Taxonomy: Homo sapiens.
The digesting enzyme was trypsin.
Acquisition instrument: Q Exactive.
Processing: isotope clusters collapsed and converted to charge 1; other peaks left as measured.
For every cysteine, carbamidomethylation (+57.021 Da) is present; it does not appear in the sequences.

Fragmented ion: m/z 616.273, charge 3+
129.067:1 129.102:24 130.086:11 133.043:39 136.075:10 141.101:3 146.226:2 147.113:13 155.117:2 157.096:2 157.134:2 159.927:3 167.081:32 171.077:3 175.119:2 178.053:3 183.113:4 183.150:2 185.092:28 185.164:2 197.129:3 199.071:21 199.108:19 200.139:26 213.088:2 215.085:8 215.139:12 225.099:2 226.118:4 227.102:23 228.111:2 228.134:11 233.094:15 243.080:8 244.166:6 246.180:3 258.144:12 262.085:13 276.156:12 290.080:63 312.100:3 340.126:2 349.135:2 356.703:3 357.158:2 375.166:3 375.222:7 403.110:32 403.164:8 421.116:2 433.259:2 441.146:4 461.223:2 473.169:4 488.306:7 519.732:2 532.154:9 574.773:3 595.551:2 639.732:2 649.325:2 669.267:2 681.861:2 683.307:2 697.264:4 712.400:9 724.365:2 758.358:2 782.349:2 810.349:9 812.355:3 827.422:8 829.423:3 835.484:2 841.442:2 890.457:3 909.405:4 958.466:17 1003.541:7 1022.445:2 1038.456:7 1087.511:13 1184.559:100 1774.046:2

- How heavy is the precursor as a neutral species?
  By the relation M = (m/z − 1.00728) × 3, M is 1845.797 Da.

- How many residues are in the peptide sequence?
  Residue count: 15.

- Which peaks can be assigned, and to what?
  * 129.102 = y1-18
* 130.086 = y1-17
* 133.043 = immonium C(cam)
* 147.113 = y1
* 233.094 = a2
* 243.080 = b2-18
* 258.144 = y2-18
* 276.156 = y2
* 340.126 = int. DSH
* 356.703 = y6(2+)
* 375.222 = y3
* 403.110 = b3-18
* 403.164 = int. CEI
* 421.116 = b3
* 473.169 = int. PEMD
* 488.306 = y4
* 532.154 = b4-18
* 649.325 = y11(2+)
* 697.264 = int. PEMDSH
* 712.400 = y6
* 827.422 = y7
* 958.466 = y8
* 1087.511 = y9
* 1184.559 = y10

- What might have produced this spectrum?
  EMCEIPEMDSHLVEK, 99%

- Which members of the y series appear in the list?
  y1, y2, y3, y4, y6, y7, y8, y9, y10 and y11.

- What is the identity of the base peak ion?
  The peak at m/z 1184.559 is the ion y10, which here means the last 10 residues (PEMDSHLVEK), charge 1+.

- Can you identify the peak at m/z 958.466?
  The identity of the m/z 958.466 peak is y8: the last 8 residues (MDSHLVEK), charge 1+.

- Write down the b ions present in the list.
  b3.